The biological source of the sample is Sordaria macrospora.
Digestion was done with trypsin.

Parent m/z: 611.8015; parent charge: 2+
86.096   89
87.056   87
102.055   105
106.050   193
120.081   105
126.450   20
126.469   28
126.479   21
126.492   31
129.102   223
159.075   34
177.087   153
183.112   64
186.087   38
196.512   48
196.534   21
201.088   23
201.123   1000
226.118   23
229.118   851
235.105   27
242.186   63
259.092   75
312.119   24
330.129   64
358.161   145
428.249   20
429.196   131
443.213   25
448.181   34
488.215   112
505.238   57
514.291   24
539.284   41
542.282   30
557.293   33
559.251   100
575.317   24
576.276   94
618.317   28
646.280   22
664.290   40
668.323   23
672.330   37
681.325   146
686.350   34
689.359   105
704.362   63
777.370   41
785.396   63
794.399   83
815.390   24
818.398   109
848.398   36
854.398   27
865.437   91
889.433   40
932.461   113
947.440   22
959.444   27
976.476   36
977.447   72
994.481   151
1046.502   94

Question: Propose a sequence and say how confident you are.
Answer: VEEFAATQAEK
Estimated confidence: 98%

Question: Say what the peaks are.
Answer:
| m/z | ion |
|---|---|
| 865.437 | y8 |
| 994.481 | y9 +E |
| 229.118 | b2 +VE |
| 358.161 | b3 +E |
| 505.238 | b4 +F |
| 576.276 | b5 +A |
| 947.440 | b9 |
| 129.102 | y1-H2O |
| 976.476 | y9-H2O |
| 977.447 | y9-NH3 |
| 201.123 | a2 |
| 201.088 | int(AE) |
| 259.092 | int(EE) |
| 102.055 | immonium E |
| 120.081 | immonium F |

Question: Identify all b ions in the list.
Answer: b2, b3, b4, b5 and b9.